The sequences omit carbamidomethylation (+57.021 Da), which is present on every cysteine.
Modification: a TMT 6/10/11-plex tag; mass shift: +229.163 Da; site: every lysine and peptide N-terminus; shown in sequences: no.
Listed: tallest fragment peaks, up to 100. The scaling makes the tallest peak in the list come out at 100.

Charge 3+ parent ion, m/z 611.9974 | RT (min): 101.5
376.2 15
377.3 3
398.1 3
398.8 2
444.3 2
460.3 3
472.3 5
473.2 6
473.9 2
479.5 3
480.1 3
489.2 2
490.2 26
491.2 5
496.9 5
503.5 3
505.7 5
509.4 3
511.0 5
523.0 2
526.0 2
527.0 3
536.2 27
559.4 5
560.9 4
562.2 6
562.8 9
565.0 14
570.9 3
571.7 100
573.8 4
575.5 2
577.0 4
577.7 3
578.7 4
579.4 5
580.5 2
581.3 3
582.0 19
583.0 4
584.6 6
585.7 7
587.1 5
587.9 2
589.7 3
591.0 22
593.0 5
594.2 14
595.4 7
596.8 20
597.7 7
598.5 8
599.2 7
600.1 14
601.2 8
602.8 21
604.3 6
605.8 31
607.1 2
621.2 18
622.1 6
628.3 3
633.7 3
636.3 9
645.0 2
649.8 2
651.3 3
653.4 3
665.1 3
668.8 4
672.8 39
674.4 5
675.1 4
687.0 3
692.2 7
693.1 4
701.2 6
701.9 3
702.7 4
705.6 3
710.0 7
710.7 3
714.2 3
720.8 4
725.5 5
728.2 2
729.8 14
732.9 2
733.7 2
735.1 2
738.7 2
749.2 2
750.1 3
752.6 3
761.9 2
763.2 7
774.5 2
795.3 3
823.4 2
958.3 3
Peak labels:
- 376.2: y(1)+ +K
- 490.2: y(2)+ +N
- 621.2: y(3)+ +M
- 701.2: b(4)+
- 958.3: b(6)+ +QE
- 536.2: b(7)++ +I
- 571.7: b(8)++ +A
- 672.8: b(10)++ +AM
- 729.8: b(11)++ +N
- 562.8: b(8)-H2O++
- 598.5: b(9)-H2O++
- 605.8: precursor-H2O+++
- 377.3: y(1)+ iso1
- 491.2: y(2)+ iso1
- 622.1: y(3)+ iso1
Top hit: DNLEQEIAAMNK
How sure: fairly confident
Other candidates: none close
Monoisotopic mass: 1832.9708 Da | Precursor error: -0.2 ppm | Share of listed intensity explained: 43% | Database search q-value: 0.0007 | Species: Mus musculus

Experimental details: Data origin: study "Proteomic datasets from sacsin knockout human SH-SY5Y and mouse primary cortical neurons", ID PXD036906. The material is from Mus musculus. The enzyme used for digestion was trypsin. Fragmentation used: CID. Fragment m/z values are accurate only to about 0.5.